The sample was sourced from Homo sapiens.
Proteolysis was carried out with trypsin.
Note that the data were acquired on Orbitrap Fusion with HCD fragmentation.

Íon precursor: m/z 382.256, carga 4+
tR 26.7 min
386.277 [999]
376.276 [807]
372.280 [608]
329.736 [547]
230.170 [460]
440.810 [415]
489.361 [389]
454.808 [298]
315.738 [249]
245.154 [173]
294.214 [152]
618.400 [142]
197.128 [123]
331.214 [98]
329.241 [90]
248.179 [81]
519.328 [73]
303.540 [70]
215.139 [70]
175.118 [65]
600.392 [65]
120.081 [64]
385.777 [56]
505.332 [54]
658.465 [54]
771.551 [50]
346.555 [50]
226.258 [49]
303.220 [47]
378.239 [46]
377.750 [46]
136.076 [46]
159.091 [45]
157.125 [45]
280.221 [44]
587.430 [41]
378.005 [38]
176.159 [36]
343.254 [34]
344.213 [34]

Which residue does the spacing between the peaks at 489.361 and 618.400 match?
Taking the difference yields 129.039, in agreement with glutamate (E), residue mass 129.043.

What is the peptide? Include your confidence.
(+229.16)-K(+229.16)ALHELK(+229.16) 0.99

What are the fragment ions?
376.276 [y(1)], 489.361 [y(2)], 618.400 [y(3)], 587.430 [b(1)], 294.214 [b(1) 2+], 658.465 [b(2)], 329.736 [b(2) 2+], 771.551 [b(3)], 386.277 [b(3) 2+], 454.808 [b(4) 2+], 303.540 [b(4) 3+], 519.328 [b(5) 2+], 346.555 [b(5) 3+], 600.392 [y(3)-H2O], 377.750 [precursor-H2O 4+], 230.170 [tag ion], 378.005 [precursor-H2O 4+ M+1]